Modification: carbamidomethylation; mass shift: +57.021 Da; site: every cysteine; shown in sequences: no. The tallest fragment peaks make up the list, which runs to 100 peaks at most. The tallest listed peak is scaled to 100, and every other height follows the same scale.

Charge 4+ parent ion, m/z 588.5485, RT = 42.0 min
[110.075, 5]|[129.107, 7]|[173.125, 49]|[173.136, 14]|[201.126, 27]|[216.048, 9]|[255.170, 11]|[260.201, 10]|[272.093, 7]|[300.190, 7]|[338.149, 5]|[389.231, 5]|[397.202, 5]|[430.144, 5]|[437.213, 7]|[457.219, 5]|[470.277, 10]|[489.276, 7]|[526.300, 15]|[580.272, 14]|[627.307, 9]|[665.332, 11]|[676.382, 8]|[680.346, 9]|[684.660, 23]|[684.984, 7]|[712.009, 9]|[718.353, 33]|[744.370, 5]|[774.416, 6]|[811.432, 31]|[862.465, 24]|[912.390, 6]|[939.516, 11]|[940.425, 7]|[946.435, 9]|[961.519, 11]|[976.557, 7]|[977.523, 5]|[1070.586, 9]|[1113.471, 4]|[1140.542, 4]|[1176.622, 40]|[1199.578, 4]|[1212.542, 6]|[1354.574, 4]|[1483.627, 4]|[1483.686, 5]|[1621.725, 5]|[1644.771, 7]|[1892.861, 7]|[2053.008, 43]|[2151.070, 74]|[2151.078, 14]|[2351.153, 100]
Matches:
1. SLVTAHNGKDEEMKDVAHELK (prob. 90%)
Mass error: +2.6 ppm
Explained intensity: 35%
Bond coverage: 8 of 20
Measured neutral mass: 2350.165 Da
Peaks accounted for:
- 173.125: a(2)
- 201.126: b(2)
- 260.201: y(2)
- 300.190: b(3)
- 338.149: int AHE
- 437.213: int VAHE
- 526.300: y(4)
- 627.307: y(16) 3+
- 684.660: y(18) 3+
- 811.432: y(7)
- 939.516: y(8)
- 1070.586: y(9)
- 2151.070: y(19)

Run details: The biological source of the sample is Fasciola hepatica. Recorded for this sample: material: extracellular vesicles from excretory-secretory products; time: adult stage, 5 h culture; extract: gravity flow dialysis isolation. enzyme=trypsin.